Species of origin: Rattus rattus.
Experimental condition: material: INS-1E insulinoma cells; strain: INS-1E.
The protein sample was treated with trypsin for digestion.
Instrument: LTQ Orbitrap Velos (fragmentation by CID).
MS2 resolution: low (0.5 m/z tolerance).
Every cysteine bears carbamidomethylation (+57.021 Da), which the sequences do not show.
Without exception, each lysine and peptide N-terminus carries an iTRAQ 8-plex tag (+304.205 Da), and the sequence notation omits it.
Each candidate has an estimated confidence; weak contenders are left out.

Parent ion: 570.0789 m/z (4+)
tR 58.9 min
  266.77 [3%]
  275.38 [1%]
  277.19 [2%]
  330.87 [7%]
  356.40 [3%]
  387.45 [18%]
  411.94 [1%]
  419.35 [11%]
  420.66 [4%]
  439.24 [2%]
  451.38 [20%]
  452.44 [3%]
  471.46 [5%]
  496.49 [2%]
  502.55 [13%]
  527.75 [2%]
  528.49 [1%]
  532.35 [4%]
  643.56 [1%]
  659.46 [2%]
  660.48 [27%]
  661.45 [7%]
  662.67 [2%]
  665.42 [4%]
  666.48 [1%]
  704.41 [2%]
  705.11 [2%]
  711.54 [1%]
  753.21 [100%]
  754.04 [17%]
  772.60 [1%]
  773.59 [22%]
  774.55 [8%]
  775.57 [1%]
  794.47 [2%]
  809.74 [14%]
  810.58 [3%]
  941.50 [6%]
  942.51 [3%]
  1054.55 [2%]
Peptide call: NLQIPPEDLIEM[+15.9949]LK (0.99)
Mods: oxidation on M12; Error: -2.0 ppm; Matched intensity: 73%; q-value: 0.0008; Protein match: Secretogranin-2 (Scg2, P10362); Position in protein: 359-372; Neutral mass: 2276.286 Da; Order not shown by the fragments: P6-E11, M12-L13
What each peak is: 753.21 y10 2+ | 660.48 b3 | 773.59 b4 | 451.38 y1 | 387.45 b4 2+ | 809.74 y11 2+ | 419.35 b1 | 774.55 b4 iso1 | 661.45 b3 iso1 | 532.35 b2 | 266.77 b2 2+ | 356.40 y3 2+ | 452.44 y1 iso1 | 704.41 y9 2+ | 711.54 y3